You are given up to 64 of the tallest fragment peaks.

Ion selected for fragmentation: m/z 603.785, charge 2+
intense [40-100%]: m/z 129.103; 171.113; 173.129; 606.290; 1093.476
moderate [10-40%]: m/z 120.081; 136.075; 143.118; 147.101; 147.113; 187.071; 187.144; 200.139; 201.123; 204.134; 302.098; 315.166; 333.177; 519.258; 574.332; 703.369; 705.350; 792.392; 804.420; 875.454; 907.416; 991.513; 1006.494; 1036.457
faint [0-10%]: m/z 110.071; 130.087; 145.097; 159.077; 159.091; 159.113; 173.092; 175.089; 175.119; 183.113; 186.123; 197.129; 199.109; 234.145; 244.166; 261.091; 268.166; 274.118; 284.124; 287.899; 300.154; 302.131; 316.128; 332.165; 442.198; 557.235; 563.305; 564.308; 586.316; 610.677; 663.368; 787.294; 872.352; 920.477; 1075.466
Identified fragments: 129.103 is y1-H2O; 130.087 is y1-NH3; 143.118 is a2; 147.113 is y1; 159.077 is int. GE-CO; 159.091 is immonium W; 171.113 is b2; 186.123 is y2-H2O; 187.071 is int. GE; 204.134 is y2; 274.118 is int. SW; 300.154 is b3; 302.098 is int. GED; 315.166 is y3-H2O; 316.128 is int. WE; 333.177 is y3; 519.258 is y4; 606.290 is y5; 705.350 is y6; 792.392 is y7; 907.416 is y8; 1036.457 is y9; 1075.466 is y10-H2O; 1093.476 is y10
Peptide matches:
1. IGEDSVSWEGK [high, 99%]
Modifications: none; Chemical formula: C52H79N13O20; Calculated mass: 1205.5564 Da; Explained intensity: 55%; Bond coverage: 10 of 10; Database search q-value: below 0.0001; Observed mass: 1205.555 Da; Residues whose order the peaks leave open: none

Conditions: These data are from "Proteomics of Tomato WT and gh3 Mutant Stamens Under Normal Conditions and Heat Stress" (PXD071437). organism=Solanum lycopersicum. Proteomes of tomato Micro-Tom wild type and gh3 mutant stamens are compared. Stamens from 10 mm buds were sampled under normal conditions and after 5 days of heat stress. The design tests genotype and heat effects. Sample conditions: strain: Micro-Tom; material: stamens from 10 mm floral buds. Proteins were digested with trypsin. The peptides were measured on Q Exactive.